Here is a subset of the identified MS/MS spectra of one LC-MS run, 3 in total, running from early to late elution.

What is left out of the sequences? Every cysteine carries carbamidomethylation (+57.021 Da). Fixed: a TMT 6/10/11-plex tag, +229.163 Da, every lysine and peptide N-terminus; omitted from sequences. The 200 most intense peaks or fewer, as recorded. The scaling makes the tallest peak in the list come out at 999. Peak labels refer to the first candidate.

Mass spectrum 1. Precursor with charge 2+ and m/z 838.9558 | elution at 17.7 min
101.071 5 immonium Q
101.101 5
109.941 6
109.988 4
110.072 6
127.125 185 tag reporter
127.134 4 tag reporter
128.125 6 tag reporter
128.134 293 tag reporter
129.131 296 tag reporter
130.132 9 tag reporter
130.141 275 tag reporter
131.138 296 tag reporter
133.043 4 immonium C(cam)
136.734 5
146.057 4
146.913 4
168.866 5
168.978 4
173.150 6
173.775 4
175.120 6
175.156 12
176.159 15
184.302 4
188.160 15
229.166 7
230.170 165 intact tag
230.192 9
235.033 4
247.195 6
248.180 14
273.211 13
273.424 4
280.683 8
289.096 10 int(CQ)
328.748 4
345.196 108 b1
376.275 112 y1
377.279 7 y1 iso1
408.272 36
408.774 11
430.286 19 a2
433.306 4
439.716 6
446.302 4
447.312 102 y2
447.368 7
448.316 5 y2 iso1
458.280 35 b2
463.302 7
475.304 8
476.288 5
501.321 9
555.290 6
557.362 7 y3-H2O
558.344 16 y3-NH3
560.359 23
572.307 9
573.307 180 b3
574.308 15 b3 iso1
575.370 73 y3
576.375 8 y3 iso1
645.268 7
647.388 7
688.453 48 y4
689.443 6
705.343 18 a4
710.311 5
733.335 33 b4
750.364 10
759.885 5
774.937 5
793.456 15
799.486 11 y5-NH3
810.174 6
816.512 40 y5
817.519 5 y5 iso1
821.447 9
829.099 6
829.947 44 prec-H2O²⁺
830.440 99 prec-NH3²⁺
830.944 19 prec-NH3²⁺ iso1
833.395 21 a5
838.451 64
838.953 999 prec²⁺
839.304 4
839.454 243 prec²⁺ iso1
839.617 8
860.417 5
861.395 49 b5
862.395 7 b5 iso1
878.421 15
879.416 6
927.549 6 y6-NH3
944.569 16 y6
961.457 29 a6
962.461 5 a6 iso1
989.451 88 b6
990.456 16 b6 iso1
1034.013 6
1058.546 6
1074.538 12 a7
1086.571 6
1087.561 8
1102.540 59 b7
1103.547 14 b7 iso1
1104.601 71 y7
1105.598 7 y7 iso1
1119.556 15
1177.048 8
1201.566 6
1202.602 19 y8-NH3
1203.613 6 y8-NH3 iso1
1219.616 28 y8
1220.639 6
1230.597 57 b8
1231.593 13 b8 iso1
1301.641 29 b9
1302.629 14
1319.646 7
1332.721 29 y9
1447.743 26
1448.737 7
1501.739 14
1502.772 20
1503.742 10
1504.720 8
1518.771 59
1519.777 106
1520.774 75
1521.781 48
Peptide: DLDCQQLQAK
How sure: very strong
Alternatives: none
Matched intensity: 82%
Backbone bonds with an ion: 9 of 9
Precursor neutral mass: 1675.897 Da
Residues whose order the peaks leave open: none

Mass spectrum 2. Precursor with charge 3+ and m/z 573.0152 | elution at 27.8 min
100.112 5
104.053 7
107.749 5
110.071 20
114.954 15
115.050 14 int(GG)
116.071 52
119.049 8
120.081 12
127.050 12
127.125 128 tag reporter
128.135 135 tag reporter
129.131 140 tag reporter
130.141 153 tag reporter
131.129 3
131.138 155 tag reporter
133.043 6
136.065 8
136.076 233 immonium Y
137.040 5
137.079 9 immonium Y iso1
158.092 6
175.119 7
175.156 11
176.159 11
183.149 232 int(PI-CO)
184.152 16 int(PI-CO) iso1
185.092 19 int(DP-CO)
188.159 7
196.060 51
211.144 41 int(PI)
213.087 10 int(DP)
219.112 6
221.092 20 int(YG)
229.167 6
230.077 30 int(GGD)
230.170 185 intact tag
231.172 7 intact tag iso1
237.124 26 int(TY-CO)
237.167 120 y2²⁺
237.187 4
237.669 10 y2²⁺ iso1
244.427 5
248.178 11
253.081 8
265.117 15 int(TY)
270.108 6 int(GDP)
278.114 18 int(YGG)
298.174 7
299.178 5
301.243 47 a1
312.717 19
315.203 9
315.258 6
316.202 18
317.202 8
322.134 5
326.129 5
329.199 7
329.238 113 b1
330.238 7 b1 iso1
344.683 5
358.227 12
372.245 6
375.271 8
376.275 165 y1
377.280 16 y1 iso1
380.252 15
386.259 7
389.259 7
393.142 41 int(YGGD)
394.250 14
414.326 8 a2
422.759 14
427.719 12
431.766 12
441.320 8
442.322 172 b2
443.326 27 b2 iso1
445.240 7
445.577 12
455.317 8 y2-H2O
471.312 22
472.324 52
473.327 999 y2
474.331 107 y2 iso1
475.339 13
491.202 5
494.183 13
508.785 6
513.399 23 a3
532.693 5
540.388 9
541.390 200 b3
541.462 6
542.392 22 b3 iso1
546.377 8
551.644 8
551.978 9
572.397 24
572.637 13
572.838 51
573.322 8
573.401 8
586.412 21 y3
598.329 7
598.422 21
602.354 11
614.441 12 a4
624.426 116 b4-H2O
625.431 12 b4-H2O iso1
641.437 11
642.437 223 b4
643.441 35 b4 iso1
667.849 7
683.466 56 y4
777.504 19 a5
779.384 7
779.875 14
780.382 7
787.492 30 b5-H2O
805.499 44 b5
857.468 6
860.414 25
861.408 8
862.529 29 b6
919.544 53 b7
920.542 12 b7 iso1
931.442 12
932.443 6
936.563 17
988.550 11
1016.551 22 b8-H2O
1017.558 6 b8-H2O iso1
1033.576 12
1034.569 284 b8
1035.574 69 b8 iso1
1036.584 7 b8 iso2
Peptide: VLVTYGGDPIPK
How sure: very strong
Alternatives: none
Matched intensity: 83%
Backbone bonds with an ion: 11 of 11
Precursor neutral mass: 1716.024 Da
Residues whose order the peaks leave open: none

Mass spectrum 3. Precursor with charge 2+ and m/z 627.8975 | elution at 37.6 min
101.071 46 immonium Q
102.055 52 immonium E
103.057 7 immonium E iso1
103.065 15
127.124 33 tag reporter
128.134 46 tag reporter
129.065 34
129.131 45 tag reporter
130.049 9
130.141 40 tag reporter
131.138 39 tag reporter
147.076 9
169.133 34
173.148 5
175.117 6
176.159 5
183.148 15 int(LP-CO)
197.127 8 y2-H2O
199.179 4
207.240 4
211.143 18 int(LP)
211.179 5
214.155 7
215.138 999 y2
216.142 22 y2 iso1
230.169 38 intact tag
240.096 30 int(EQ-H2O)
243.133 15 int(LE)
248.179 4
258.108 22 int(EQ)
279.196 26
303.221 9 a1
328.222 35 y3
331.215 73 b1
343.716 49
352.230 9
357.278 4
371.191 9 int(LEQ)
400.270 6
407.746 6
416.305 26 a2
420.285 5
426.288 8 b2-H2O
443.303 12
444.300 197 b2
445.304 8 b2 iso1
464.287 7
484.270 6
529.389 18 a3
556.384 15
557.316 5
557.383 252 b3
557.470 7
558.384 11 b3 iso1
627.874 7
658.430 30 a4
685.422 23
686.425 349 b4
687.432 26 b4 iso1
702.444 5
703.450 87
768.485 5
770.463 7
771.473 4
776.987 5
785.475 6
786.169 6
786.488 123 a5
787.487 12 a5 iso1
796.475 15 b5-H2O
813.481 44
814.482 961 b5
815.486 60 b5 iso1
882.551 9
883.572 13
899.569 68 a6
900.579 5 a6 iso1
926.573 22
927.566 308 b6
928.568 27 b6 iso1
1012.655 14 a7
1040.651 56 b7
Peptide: TILEQILPV
How sure: very strong
Alternatives: none
Matched intensity: 89%
Backbone bonds with an ion: 7 of 8
Precursor neutral mass: 1253.780 Da
Residues whose order the peaks leave open: P8-V9

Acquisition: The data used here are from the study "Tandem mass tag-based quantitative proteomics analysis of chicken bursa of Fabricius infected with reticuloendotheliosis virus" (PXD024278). The origin of the sample is Gallus gallus. Peptides were generated by digestion with trypsin. Spectra were acquired by HCD fragmentation; the instrument was Q Exactive Plus.